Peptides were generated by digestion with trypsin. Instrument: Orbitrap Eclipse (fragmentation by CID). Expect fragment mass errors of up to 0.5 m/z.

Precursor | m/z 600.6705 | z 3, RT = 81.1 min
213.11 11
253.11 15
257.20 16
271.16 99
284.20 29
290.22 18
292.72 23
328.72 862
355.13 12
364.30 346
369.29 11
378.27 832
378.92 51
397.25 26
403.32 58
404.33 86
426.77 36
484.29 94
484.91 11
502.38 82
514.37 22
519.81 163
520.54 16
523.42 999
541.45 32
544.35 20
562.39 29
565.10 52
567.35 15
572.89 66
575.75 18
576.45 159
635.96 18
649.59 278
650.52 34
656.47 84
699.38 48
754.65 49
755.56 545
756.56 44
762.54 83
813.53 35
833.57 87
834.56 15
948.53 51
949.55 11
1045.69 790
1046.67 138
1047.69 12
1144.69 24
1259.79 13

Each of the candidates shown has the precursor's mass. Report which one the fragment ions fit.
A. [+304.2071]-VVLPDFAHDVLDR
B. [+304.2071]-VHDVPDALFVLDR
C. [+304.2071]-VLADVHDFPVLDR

Candidate B: [+304.2071]-VHDVPDALFVLDR. How many b and y ions does each candidate match? 11 for A, 25 for B and 8 for C.

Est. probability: 99%
Peak identities:
- 271.16: b2++
- 290.22: y2+
- 328.72: b3++
- 378.27: b4++
- 403.32: y3+
- 404.33: b1+
- 426.77: b5++
- 484.29: b6++
- 502.38: y4+
- 514.37: y9-H2O++
- 519.81: b7++
- 523.42: y9++
- 541.45: b2+
- 572.89: y10++
- 576.45: b8++
- 649.59: y5+
- 650.52: y5+ isotope
- 656.47: b3+
- 755.56: b4+
- 756.56: b4+ isotope
- 762.54: y6+
- 813.53: b12++
- 833.57: y7+
- 948.53: y8+
- 1045.69: y9+
- 1046.67: y9+ isotope
- 1144.69: y10+
- 1259.79: y11+